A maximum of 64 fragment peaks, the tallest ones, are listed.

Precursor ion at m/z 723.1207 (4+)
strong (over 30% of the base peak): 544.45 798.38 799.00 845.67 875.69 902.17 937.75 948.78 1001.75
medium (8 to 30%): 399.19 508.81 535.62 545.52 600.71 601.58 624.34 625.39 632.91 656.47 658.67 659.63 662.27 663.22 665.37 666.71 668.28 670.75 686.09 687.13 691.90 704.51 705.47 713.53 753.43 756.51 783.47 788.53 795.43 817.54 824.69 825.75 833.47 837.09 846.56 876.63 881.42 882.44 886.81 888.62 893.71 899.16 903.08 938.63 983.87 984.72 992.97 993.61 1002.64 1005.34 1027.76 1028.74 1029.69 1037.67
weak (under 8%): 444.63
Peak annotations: 624.34: y5; 753.43: y6 +E; 881.42: y7 +Q; 788.53: y13^2; 845.67: y14^2 +N; 902.17: y15^2 +I; 937.75: y16^2 +A; 1001.75: y17^2 +Q; 704.51: b6; 817.54: b7 +L; 888.62: b8 +A; 444.63: b8^2; 544.45: b10^2 +QA; 899.16: b16^2; 948.78: b17^2 +V; 1005.34: b18^2 +I; 882.44: y7 13C
Potential peptides:
1. KM(ox)TQAQLAQAINEKPQVIQEYEQGK (confidence 99%)
Elemental formula: C124H205N35O42S
Explained intensity: 39%
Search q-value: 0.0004
Protein: Uncharacterized protein (CHLRE_02g108450v5, A8I3Q0)
Residues the ladder does not order: K1-Q6, E13-Q16, Y21-K25

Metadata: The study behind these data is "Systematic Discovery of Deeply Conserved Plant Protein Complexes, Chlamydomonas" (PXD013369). The sample derives from Chlamydomonas reinhardtii. Recorded for this sample: run type: fraction series; strain: UTEX 2337 (cell wall-less); material: whole cells; extract: nuclear extract (CelLytic PN kit); method: size exclusion fractionation (BioSep-SEC-s4000), Orbitrap Fusion; fraction: 34. Cleavage enzyme: trypsin. The fragment scans are low resolution (about ±0.5 m/z).